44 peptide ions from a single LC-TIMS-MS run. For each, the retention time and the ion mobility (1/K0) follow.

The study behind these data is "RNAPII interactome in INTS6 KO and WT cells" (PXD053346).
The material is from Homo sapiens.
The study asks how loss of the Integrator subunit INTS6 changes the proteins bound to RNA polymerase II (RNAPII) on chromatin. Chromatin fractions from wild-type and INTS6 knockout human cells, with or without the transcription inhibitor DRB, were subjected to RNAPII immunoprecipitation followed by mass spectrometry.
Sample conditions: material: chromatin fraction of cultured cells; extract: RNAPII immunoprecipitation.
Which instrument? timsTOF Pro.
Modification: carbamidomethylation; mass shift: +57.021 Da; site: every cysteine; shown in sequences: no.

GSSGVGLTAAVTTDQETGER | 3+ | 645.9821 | 20.0 min | 0.860
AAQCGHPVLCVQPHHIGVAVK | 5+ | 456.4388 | 17.1 min | 0.800
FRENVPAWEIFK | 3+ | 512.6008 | 30.6 min | 0.760
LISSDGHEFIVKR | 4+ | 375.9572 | 16.5 min | 0.728
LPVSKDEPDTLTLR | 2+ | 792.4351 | 20.4 min | 1.024
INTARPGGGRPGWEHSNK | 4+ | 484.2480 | 8.1 min | 0.797
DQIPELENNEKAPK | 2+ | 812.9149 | 16.2 min | 1.026
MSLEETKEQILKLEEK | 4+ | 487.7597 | 28.7 min | 0.760
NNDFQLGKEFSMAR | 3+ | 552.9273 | 26.1 min | 0.807
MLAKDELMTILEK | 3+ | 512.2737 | 33.2 min | 0.797
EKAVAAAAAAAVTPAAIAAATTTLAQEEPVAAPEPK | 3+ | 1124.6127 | 40.2 min | 1.112
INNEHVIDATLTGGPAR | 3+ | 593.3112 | 19.9 min | 0.814
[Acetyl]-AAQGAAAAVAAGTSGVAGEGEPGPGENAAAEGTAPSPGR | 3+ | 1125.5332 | 28.8 min | 1.170
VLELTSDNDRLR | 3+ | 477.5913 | 18.3 min | 0.782
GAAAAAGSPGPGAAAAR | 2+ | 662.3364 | 9.3 min | 0.907
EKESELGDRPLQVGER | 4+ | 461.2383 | 14.1 min | 0.806
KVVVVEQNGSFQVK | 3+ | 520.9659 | 18.8 min | 0.823
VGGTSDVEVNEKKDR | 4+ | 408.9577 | 7.1 min | 0.731
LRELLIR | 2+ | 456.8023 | 18.3 min | 0.819
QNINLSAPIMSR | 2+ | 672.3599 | 25.8 min | 0.943
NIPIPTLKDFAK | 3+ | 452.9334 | 31.3 min | 0.816
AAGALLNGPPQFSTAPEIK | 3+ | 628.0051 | 30.5 min | 0.843
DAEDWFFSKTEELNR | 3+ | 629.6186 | 33.1 min | 0.854
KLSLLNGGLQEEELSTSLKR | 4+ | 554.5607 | 27.3 min | 0.807
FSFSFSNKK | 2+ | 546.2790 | 21.6 min | 0.861
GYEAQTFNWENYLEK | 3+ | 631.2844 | 35.6 min | 0.829
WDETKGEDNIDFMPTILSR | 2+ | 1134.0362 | 35.4 min | 1.193
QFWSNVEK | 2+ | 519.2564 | 20.4 min | 0.861
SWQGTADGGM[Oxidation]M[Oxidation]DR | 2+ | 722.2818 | 10.8 min | 0.919
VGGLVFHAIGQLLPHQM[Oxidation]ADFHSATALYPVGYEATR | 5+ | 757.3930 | 38.5 min | 0.981
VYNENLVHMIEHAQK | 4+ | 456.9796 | 24.0 min | 0.756
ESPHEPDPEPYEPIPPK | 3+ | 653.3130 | 18.5 min | 0.892
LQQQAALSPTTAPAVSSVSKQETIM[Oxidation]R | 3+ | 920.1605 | 20.9 min | 1.006
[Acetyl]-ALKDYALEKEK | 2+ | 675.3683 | 18.1 min | 0.960
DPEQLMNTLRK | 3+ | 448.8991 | 23.7 min | 0.727
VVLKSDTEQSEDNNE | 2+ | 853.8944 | 10.2 min | 1.024
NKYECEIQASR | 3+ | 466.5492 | 10.9 min | 0.766
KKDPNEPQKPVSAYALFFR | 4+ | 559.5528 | 26.1 min | 0.860
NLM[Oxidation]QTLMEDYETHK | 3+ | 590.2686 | 28.3 min | 0.825
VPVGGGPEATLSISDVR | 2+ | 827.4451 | 26.9 min | 1.071
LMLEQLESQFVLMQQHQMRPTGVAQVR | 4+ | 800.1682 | 39.0 min | 0.954
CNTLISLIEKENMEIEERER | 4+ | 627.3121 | 34.8 min | 0.871
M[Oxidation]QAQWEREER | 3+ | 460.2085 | 9.5 min | 0.732
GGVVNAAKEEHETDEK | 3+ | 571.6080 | 7.4 min | 0.809